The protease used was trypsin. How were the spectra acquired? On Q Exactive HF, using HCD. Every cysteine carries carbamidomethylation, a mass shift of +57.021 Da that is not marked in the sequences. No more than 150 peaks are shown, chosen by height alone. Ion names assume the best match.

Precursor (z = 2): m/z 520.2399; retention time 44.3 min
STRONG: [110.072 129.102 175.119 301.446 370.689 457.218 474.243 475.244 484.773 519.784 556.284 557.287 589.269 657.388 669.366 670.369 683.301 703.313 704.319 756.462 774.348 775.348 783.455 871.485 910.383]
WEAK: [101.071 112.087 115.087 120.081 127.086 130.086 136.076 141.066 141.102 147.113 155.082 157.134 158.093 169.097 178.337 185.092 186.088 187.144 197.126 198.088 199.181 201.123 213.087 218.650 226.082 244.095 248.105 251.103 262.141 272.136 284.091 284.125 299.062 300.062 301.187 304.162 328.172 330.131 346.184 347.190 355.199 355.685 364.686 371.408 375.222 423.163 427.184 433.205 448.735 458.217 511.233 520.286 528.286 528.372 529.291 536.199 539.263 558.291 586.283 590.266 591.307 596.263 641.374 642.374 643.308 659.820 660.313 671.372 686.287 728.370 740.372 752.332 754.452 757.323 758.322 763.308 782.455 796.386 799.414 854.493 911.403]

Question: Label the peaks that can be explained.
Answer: a1 at 101.071, imm. R-NH3 at 112.087, imm. Y at 136.076, y1-NH3 at 158.093, y1 at 175.119, b2-H2O at 226.082, b2 at 244.095, y2 at 304.162, b4-NH3 at 427.184, y3 at 433.205, precursor-H2O²⁺ at 511.233, b5-H2O at 589.269, y4 at 596.263, y5 at 683.301, y6 at 796.386

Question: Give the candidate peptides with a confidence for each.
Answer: QDISYEER
Reliability: 99%
Not ruled out: nothing close
Looks chimeric with: NGRVEIIANDQGNR [z=3] - b3 at 328.172, y3 at 346.184, y4 at 474.243, b5 at 556.284, b6 at 669.366, y6 at 703.313, y7 at 774.348, b7 at 782.455